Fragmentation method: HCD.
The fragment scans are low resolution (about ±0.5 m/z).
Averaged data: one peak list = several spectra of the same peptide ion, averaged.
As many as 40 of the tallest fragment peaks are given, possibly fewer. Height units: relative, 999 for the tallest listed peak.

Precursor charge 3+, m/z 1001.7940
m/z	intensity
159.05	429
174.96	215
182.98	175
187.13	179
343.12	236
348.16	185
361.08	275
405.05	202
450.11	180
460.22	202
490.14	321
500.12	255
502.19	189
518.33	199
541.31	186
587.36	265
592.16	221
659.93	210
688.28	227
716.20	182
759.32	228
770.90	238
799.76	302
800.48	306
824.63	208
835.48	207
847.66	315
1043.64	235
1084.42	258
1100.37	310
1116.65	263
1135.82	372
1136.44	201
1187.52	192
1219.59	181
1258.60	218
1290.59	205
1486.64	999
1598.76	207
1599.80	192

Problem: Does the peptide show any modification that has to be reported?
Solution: Modifications to report: none.

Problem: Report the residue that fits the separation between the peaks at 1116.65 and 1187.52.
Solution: The separation is 70.87, consistent with alanine (A) at residue mass 71.04.

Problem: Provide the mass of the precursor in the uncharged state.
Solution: 3002.360 Da, i.e. (m/z − 1.00728) × 3.

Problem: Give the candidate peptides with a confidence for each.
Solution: SSWADSVANAEESAPATAAANGSVATHSTSR - 0.99

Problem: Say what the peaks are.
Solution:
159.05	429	immonium W
174.96	215	b2 or y1
182.98	175	n/a
187.13	179	n/a
343.12	236	b3-H2O
348.16	185	n/a
361.08	275	b3
405.05	202	n/a
450.11	180	y4
460.22	202	n/a
490.14	321	n/a
500.12	255	n/a
502.19	189	y10++
518.33	199	n/a
541.31	186	n/a
587.36	265	y5
592.16	221	n/a
659.93	210	n/a
688.28	227	y6
716.20	182	y15++ or b7-NH3
759.32	228	y7
770.90	238	n/a
799.76	302	y17++
800.48	306	n/a
824.63	208	n/a
835.48	207	y18++
847.66	315	n/a
1043.64	235	y22++
1084.42	258	n/a
1100.37	310	y23++ or b11-H2O
1116.65	263	y11
1135.82	372	y24++
1136.44	201	n/a
1187.52	192	y12
1219.59	181	n/a
1258.60	218	y13
1290.59	205	n/a
1486.64	999	n/a
1598.76	207	y17
1599.80	192	y17 M+1

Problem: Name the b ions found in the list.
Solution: b3.